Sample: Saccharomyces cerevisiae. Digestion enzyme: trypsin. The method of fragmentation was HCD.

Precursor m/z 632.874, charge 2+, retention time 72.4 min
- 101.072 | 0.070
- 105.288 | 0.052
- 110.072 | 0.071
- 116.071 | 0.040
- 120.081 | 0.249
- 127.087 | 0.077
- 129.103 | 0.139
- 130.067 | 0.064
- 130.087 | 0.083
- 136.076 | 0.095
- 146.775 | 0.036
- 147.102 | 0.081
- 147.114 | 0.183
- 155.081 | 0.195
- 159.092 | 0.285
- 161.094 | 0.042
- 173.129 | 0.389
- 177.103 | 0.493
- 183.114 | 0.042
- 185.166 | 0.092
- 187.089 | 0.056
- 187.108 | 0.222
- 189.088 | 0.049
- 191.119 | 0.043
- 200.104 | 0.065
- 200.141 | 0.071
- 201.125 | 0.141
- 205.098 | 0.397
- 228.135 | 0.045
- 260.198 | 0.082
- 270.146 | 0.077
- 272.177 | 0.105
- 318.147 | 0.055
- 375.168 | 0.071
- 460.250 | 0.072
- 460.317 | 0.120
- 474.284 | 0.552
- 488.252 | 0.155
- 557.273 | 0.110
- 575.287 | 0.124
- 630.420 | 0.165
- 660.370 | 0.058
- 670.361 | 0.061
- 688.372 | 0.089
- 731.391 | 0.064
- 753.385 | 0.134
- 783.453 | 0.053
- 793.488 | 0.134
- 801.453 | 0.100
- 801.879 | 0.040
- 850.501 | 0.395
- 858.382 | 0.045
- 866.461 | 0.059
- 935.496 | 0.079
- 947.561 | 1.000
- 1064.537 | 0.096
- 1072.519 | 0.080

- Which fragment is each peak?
  immonium F = 120.081, int. PG-CO = 127.087, y1-H2O = 129.103, y1-NH3 = 130.087, immonium Y = 136.076, y1 = 147.114, int. PG = 155.081, int. IS-CO = 173.129, a2 = 177.103, int. IS-H2O = 183.114, b2-H2O = 187.089, int. IS = 201.125, b2 = 205.098, y2 = 260.198, int. PGY = 318.147, int. PGYG = 375.168, y4 = 460.317, y9 2+ = 474.284, int. PGYGI = 488.252, int. PGYGIS = 575.287, y6 = 630.420, y7 = 793.488, y8 = 850.501, y9 = 947.561

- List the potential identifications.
  1. GFIPGYGISLLK: 99%

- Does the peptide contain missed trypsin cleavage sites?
  Zero.